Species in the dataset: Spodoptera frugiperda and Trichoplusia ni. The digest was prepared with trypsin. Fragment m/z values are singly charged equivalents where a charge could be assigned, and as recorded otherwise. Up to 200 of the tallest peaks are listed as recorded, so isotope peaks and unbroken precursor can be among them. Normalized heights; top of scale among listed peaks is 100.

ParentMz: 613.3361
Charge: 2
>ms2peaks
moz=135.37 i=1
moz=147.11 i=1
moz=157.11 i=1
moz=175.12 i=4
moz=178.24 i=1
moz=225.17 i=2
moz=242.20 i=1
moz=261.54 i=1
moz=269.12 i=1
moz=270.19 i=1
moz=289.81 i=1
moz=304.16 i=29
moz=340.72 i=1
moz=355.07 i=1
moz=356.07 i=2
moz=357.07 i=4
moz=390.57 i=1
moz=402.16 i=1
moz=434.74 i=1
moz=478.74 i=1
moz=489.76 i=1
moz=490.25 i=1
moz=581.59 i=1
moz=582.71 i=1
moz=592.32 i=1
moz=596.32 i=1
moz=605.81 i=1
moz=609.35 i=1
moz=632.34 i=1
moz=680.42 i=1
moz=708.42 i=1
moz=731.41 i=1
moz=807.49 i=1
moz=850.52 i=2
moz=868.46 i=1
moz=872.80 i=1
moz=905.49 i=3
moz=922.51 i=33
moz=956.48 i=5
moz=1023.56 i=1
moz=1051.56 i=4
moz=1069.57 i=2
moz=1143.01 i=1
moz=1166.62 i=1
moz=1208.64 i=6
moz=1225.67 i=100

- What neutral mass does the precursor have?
  A neutral mass of 1224.658 Da follows from (m/z − 1.00728) × 2.

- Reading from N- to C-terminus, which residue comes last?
  Arginine, symbol R.

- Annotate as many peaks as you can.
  [(157.11, "y1-H2O"), (175.12, "y1"), (242.20, "a2"), (270.19, "b2"), (304.16, "y2"), (402.16, "y3-NH3"), (478.74, "y8²⁺"), (592.32, "b5-NH3"), (609.35, "b5"), (708.42, "b6"), (807.49, "b7"), (905.49, "b8-NH3"), (922.51, "b8"), (956.48, "y8"), (1023.56, "a9"), (1051.56, "b9"), (1069.57, "y9"), (1225.67, "p")]

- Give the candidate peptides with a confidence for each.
  RIPQNVVDER (99%)

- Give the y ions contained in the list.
  y1, y2, y8 and y9.

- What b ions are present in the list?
  b2, b5, b6, b7, b8 and b9.

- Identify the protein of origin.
  Cytochrome b-c1 complex subunit 7 (LOC113502006, A0A7E5WG99, Trichoplusia ni), residues 46 to 55.

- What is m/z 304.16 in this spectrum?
  That peak, m/z 304.16, is y2: the last 2 residues (ER), charge 1+.